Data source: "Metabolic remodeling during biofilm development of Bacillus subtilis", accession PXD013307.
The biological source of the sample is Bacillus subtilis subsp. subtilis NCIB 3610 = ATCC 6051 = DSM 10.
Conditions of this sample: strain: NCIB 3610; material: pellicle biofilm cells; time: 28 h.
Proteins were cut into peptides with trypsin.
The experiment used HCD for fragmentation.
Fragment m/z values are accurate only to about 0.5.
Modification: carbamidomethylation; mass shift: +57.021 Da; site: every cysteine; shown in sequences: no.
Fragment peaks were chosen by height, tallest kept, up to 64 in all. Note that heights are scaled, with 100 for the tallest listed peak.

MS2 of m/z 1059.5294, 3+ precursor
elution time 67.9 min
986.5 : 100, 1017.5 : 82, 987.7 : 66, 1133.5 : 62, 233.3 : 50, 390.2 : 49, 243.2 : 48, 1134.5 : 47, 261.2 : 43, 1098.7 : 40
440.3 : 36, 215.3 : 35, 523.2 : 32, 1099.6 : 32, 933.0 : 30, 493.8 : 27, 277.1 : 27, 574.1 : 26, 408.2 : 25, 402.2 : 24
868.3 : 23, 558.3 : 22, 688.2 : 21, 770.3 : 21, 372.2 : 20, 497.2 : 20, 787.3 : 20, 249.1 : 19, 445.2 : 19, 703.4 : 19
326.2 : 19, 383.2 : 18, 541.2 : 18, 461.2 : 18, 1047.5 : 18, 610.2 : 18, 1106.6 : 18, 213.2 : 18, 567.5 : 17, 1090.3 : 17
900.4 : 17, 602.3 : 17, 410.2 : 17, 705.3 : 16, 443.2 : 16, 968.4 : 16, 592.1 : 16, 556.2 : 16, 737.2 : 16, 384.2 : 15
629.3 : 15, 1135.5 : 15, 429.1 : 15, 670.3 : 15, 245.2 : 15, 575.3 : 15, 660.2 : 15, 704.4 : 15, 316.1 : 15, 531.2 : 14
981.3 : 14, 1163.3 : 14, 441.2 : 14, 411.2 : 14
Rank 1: IEESDMYLYPDLNTFVIFPWTAEK[Butyryl]GK [likely, 75%] or IEESDMYLYPDLNTFVIFPWTAEKGK[Butyryl] [unlikely, 10%]
Too few site-determining ions to place the modification firmly.
Protein match: Glutamine synthetase (glnA, P12425) | Protein positions: 63-88 | Taxon: Bacillus subtilis
Fragment annotation, taking the likeliest candidate:
b2: 243.2
b3: 372.2
y3: 402.2
y7 2+: 445.2
y8 2+: 493.8
y4: 531.2
b5-H2O: 556.2
y9 2+: 567.5
b5: 574.1
y5: 602.3
y6: 703.4
b6: 705.3
b7: 868.3
y16 2+ or y8-H2O: 968.4
b8: 981.3
y8: 986.5
y8 M+1: 987.7
y17 2+: 1017.5
y18 2+: 1098.7
y9: 1133.5
y9 M+1: 1134.5